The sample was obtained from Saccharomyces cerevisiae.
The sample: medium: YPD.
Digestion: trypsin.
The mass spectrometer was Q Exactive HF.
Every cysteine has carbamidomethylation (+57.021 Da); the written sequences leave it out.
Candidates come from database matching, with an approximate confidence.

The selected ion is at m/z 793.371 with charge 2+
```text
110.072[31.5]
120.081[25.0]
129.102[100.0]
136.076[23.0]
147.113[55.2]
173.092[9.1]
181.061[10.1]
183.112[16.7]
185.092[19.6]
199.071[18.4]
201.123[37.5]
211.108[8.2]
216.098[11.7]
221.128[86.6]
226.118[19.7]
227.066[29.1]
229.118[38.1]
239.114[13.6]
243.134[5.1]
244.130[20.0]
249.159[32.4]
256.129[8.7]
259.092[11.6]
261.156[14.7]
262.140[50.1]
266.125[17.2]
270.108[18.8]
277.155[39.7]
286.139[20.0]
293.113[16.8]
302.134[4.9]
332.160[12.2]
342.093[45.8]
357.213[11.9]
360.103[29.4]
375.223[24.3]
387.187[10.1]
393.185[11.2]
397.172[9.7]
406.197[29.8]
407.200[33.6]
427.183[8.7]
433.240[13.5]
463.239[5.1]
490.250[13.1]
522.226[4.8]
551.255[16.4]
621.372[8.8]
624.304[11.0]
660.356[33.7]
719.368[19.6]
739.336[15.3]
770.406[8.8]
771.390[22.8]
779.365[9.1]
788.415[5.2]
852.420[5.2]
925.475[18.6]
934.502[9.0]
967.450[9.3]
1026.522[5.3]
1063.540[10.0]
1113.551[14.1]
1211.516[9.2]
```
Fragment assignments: 110.07 (imm. H); 129.10 (y1-H2O); 147.11 (y1); 227.07 (b2-H2O); 244.13 (y2-H2O); 262.14 (y2); 286.14 (GLD internal); 342.09 (b3-H2O); 357.21 (y3-H2O); 360.10 (b3); 375.22 (y3); 463.24 (y8++); 490.25 (y4); 660.36 (y6); 770.41 (y7-H2O); 771.39 (y7-NH3); 788.42 (y7); 925.48 (y8); 1026.52 (y9); 1113.55 (y10); 1211.52 (b11)
Interpretation: EDDLSTHQGLDLDK (prob. 99%)
Molecular formula: C65H104N18O28
From protein: Rab GDP-dissociation inhibitor (GDI1, P39958)
Position in protein: 160-173
Species: Saccharomyces cerevisiae
Observed mass: 1584.727 Da
Order taken from the database: E1-D3, G9-L10